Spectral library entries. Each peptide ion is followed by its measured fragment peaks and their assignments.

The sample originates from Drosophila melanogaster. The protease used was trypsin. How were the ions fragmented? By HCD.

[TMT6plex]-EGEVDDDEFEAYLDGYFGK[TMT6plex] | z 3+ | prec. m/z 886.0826
	2315.668 12
	2291.630 4
	1617.501 4
	1394.581 6 = b10
	1118.470 41 = b8
	1090.476 10 = a8
	989.427 45 = b7
	874.400 20 = b6
	800.452 9 = y5
	759.373 24 = b5
	743.429 7 = y4
	644.346 21 = b4
	580.365 27 = y3
	545.277 32 = b3
	517.283 6 = a3
	433.297 36 = y2
	416.234 5 = b2
	376.276 14 = y1
	359.213 10 = b1
	331.218 5 = a1
	301.972 10
	277.118 14 = internal EF
	249.159 5
	245.077 10 = internal DE
	231.062 5 = internal DD
	230.170 51 = whole tag
	207.113 7
	188.644 5 = y1++
	188.159 4
	160.739 6
	138.596 5
	136.076 53 = imm. Y
	120.733 4
	120.731 7
	120.081 100 = imm. F
	119.049 4
	106.114 4
	106.112 7
	103.055 7
	102.055 8 = imm. E
Reliability: 99%

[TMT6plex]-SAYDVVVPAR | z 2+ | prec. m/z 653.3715
	1148.609 4
	864.467 11 = b6
	765.399 35 = b5
	737.404 4 = a5
	666.330 100 = b4
	640.414 24 = y6
	551.304 7 = b3
	541.345 4 = y5
	449.203 5 = internal AYDV
	442.277 6 = y4
	388.239 15 = b2
	378.166 6 = internal YDV
	360.244 6 = a2
	350.135 12 = internal AYD
	343.209 22 = y3
	326.182 40 = y3-NH3
	317.202 16 = b1
	314.171 5 = internal DVV
	289.207 9 = a1
	283.177 4
	279.098 9 = internal YD
	230.170 29 = whole tag
	229.130 13 = y2-NH3
	215.103 6 = internal DV
	207.113 4
	199.144 8 = internal VV
	188.160 7
	187.108 5 = internal DV-CO
	186.124 9
	176.160 5
	175.119 50 = y1
	173.150 4
	171.149 4 = internal VV-CO
	169.097 16 = internal PA
	158.093 12 = y1-NH3
	141.102 10 = internal PA-CO
	136.076 11 = imm. Y
	116.071 8
	114.067 4
	112.087 4 = imm. R-NH3
Reliability: 99%

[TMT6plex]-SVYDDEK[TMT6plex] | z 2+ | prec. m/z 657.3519
	938.429 5 = b6
	898.436 5 = y5
	809.391 11 = b5
	694.363 12 = b4
	620.346 10 = y3
	579.335 4 = b3
	551.339 4 = a3
	505.318 18 = y2
	416.270 15 = b2
	394.125 4 = internal YDD
	388.275 17 = a2
	386.260 4
	376.275 14 = y1
	323.147 3
	317.202 50 = b1
	299.191 4
	289.207 21 = a1
	246.156 4
	230.177 7
	230.170 100 = whole tag
	211.781 6
	211.777 11
	211.771 9
	211.765 6
	211.757 16
	188.160 19
	186.153 8
	176.160 13
	175.119 5
	173.150 7
	160.751 4
	159.092 6
	158.092 5
	146.060 4
	138.607 5
	136.076 20 = imm. Y
	120.742 5
	110.072 15
	106.120 5
	100.104 4
Reliability: 99%

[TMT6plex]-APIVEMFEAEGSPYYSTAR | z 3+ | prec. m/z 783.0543
	1330.600 5 = y12
	1201.552 10 = y11
	1130.514 8 = y10
	1017.568 5 = b7
	1001.470 25 = y9
	944.454 7 = y8
	870.498 42 = b6
	857.416 32 = y7
	842.503 5 = a6
	760.363 6 = y6
	739.457 86 = b5
	711.463 6 = a5
	610.414 27 = b4
	597.299 7 = y5
	582.419 5 = a4
	511.346 25 = b3
	483.351 7 = a3
	434.237 8 = y4
	376.277 9
	370.232 6
	301.207 12 = b1
	277.119 14 = internal FE
	261.124 9 = internal PY
	251.121 5
	234.124 5
	233.129 10 = internal PY-CO
	230.170 22 = whole tag
	229.119 6 = internal VE
	215.139 6
	211.144 5 = internal PI
	201.124 7 = internal VE-CO
	201.087 7 = internal EA
	185.092 6 = internal SP
	183.149 5 = internal PI-CO
	175.119 22 = y1
	173.092 7 = internal TA
	159.092 10
	136.076 34 = imm. Y
	120.081 100 = imm. F
	110.072 20
Reliability: 99%